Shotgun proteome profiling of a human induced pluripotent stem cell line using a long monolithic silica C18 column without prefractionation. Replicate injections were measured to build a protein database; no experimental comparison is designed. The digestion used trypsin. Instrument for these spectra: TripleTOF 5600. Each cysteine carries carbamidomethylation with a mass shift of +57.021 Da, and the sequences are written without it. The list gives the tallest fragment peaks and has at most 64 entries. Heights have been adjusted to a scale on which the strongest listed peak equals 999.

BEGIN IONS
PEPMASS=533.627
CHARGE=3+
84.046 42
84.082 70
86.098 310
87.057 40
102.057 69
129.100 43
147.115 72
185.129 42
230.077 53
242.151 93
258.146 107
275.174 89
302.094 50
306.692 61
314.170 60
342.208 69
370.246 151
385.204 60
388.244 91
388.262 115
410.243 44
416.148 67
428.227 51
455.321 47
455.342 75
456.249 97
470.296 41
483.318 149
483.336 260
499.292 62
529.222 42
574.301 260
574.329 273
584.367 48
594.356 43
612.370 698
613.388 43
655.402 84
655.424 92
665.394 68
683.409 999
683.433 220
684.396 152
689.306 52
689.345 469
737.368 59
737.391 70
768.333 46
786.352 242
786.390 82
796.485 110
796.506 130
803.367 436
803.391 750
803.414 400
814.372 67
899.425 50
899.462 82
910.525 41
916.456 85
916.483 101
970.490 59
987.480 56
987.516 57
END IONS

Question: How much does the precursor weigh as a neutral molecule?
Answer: 1597.859 Da, where the mass equals 3 times (m/z − 1.00728).

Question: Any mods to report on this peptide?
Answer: Negative.

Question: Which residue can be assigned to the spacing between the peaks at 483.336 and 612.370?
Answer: The spacing comes out at 129.034. That corresponds to glutamate (E), residue mass 129.043.

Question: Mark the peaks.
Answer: 147.115 -> y1 +K, 275.174 -> y2 +Q, 388.262 -> y3 +L, 574.329 -> y5 +GE, 689.345 -> y6 +D, 803.391 -> y7 +N, 916.483 -> y8 +L, 987.516 -> y9 +A, 370.246 -> b4, 483.336 -> b5 +I, 612.370 -> b6 +E, 306.692 -> b6²⁺, 683.409 -> b7 +A, 342.208 -> b7²⁺, 796.485 -> b8 +L, 910.525 -> b9 +N, 258.146 -> y2-NH3, 499.292 -> y4-H2O, 786.352 -> y7-NH3, 899.462 -> y8-NH3, 970.490 -> y9-NH3, 594.356 -> b6-H2O, 665.394 -> b7-H2O, 185.129 -> int(AI), 230.077 -> int(ND), 242.151 -> int(LQ), 314.170 -> int(AIE), 84.046 -> imm. E-H2O, 84.082 -> imm. K-NH3, 86.098 -> imm. L/I, 87.057 -> imm. N, 102.057 -> imm. E

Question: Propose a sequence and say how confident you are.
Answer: KVAAIEALNDGELQK (firm)

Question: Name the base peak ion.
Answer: Peak at m/z 683.409, assigned b7: the first 7 residues (KVAAIEA), charge 1+.

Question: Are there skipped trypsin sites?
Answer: Yes, 1; the enzyme did not cut after K1.

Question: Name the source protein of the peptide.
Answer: Putative protein FAM10A4 (ST13P4, Q8IZP2), residues 114 to 128 (not unique: other genes encoding it, 1).

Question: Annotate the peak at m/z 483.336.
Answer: m/z: 483.336 | Ion: b5 | Description: the first 5 residues (KVAAI), charge 1+